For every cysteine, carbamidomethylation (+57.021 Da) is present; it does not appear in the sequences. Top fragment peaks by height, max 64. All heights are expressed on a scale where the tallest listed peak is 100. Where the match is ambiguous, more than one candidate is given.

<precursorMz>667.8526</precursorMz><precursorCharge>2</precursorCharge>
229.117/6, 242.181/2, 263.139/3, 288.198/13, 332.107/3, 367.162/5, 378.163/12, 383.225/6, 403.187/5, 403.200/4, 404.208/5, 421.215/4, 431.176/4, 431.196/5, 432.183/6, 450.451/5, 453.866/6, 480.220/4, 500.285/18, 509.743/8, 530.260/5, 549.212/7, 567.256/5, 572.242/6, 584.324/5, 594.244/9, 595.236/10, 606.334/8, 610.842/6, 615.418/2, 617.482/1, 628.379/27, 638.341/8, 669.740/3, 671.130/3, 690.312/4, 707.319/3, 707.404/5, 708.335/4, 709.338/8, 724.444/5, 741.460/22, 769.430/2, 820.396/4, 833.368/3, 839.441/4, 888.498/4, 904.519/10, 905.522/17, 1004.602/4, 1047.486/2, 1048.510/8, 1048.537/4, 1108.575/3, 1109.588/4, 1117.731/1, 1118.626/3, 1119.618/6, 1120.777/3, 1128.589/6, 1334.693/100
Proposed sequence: DTDVYIKPDIR
Confidence: near certain, 99%
PTMs: none
Backbone bonds with an ion: 7 of 10
Measured neutral mass: 1333.691 Da
Fragment annotation: 288.198 is y2, 332.107 is b3, 378.163 is int DVY, 431.176 is b4, 500.285 is y4, 594.244 is b5, 628.379 is y5, 707.319 is b6, 724.444 is y6-NH3, 741.460 is y6, 904.519 is y7, 1047.486 is b9, 1118.626 is y9, 1334.693 is precursor

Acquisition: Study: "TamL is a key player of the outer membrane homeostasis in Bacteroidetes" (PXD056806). Material from Flavobacterium johnsoniae was analysed. Sample conditions: medium: CYE medium. Proteins were digested with trypsin. Acquired on timsTOF Pro.